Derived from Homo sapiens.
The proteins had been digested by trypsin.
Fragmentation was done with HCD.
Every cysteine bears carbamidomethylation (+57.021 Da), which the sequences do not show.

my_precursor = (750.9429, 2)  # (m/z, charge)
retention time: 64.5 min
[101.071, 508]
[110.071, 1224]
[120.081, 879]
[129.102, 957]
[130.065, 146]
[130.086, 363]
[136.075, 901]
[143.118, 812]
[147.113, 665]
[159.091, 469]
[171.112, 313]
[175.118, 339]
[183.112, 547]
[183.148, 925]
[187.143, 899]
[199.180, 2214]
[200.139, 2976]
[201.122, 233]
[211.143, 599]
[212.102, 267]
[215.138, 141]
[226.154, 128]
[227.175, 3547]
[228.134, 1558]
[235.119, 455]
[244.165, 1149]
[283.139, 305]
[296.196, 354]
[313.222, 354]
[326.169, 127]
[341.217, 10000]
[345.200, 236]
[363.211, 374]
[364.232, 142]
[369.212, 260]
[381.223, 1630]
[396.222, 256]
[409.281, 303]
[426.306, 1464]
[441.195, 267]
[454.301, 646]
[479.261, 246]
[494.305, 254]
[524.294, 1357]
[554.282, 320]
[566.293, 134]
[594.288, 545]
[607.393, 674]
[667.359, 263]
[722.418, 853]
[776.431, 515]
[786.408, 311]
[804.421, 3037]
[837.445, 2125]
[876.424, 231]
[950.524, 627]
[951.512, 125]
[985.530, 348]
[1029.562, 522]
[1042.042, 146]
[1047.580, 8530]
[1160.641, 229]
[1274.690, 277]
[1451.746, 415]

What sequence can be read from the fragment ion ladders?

With m/z 750.9429 and charge 2+, the precursor has a neutral mass of 1499.871 Da.

y ions in order from the C-terminus, measured from water plus a proton (19.018):
y1 147.113: +128.095 = K
y2 244.165: +97.052 = P
y3 381.223: +137.058 = H
y4 494.305: +113.082 = L/I
y5 607.393: +113.088 = L/I
y6 722.418: +115.025 = D
y7 837.445: +115.027 = tentatively D
y8 950.524: +113.079 = L/I
y9 1047.580: +97.056 = P
Taking the last y ion from MH+ leaves 453.30 = a gap, not read here

With a proton (1.007) as the starting point, the b ladder from the N-terminus reads:
b2 227.175: +226.168 = tentatively L/I + L/I
b3 341.217: +114.042 = N
b4 454.301: +113.084 = L/I

These steps get as far as [gap 226.168]NLPL[gap 115.027]DLLHPK, leaving the gaps open. Leu and Ile weigh the same, so both are written L.

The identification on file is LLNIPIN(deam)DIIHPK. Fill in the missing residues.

226.168 Da is LL, whose residues add up to 226.168.
115.027 Da is N(deam), whose residues add up to 115.027.
The whole peptide comes to 1499.871 Da, against 1499.871 measured.

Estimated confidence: very strong
Peak labels:
- imm. H, 110.071
- y1-H2O, 129.102
- y1-NH3, 130.086
- y1, 147.113
- IP-CO internal, 183.148
- a2, 199.180
- LN-CO internal, 200.139
- IP internal, 211.143
- y2-H2O, 226.154
- b2, 227.175
- LN internal, 228.134
- HP internal, 235.119
- y2, 244.165
- a3, 313.222
- PIN(deam) internal, 326.169
- b3, 341.217
- y3-H2O, 363.211
- IIH internal, 364.232
- y3, 381.223
- a4, 426.306
- PIN(deam)D internal, 441.195
- b4, 454.301
- DIIH internal, 479.261
- y4, 494.305
- y9 2+, 524.294
- PIN(deam)DI internal, 554.282
- y5, 607.393
- y6, 722.418
- y7, 837.445
- y8, 950.524
- y9-H2O, 1029.562
- y9, 1047.580